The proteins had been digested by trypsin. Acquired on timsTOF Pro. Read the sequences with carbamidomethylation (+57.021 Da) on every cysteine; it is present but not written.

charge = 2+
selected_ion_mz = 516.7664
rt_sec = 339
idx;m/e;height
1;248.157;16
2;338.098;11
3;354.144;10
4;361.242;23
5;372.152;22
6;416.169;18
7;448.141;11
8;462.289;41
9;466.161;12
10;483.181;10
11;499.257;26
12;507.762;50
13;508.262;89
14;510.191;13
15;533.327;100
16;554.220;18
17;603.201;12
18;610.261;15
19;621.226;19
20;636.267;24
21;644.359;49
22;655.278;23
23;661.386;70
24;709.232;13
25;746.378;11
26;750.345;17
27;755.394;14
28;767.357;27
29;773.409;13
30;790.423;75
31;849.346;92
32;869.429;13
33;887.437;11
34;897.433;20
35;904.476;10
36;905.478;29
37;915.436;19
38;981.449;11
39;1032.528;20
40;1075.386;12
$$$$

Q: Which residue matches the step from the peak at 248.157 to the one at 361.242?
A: The difference is 113.085, which corresponds to leucine or isoleucine (L/I), residue mass 113.084.

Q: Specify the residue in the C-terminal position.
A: Lysine (K)

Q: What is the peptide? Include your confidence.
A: QNEQATLTK - 99%

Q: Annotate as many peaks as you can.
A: 533.327 = y5; 508.262 = prec-NH3(2+); 790.423 = y7; 661.386 = y6; 507.762 = prec-H2O(2+); 644.359 = y6-NH3; 462.289 = y4; 767.357 = b7-H2O; 655.278 = b6-NH3; 361.242 = y3; 372.152 = b3; 1032.528 = prec; 554.220 = b5-NH3; 248.157 = y2; 773.409 = y7-NH3; 887.437 = y8-NH3; 483.181 = b4-NH3; 904.476 = y8; 354.144 = b3-H2O

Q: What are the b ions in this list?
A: b3.

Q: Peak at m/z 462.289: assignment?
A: At m/z 462.289 the ion is y4, which denotes the last 4 residues (TLTK), charge 1+.

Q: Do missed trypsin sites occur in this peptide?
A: None were missed.

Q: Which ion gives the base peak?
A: The ion at m/z 533.327 is y5, corresponding to the last 5 residues (ATLTK), charge 1+.